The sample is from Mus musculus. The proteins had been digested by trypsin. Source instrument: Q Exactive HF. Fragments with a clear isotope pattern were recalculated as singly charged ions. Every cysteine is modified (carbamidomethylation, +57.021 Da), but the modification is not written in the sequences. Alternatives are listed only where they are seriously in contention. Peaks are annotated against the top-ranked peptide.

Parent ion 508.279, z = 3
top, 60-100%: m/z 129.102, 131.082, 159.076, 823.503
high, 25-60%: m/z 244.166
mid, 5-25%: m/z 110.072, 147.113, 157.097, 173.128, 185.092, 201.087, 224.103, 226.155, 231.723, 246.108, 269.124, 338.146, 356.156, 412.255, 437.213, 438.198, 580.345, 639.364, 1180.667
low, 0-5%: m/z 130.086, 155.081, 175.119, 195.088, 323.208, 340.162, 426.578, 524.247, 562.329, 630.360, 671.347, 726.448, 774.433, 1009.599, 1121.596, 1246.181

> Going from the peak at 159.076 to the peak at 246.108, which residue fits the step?
A residue mass of 87.032, that of serine (S), matches the observed gap of 87.032.

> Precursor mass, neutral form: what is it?
The m/z less the proton mass (1.00728), all multiplied by 3, is 1521.815 Da.

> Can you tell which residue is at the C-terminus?
Lysine (K)

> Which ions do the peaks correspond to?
{"147.113": "y1", "244.166": "y2", "726.448": "y6", "823.503": "y7", "412.255": "y7^2", "1009.599": "y9", "562.329": "y10^2", "1180.667": "y11", "639.364": "y12^2", "426.578": "y12^3", "159.076": "b2", "246.108": "b3", "129.102": "y1-H2O", "130.086": "y1-NH3", "226.155": "y2-H2O", "630.360": "y12-H2O^2", "131.082": "a2", "155.081": "int. PG", "157.097": "int. SP-CO", "185.092": "int. SP", "269.124": "int. PGN", "323.208": "int. PPK", "356.156": "int. SPGN", "580.345": "int. PPKKE"}

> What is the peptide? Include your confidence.
SASPGNSVPPKKEPK - 99%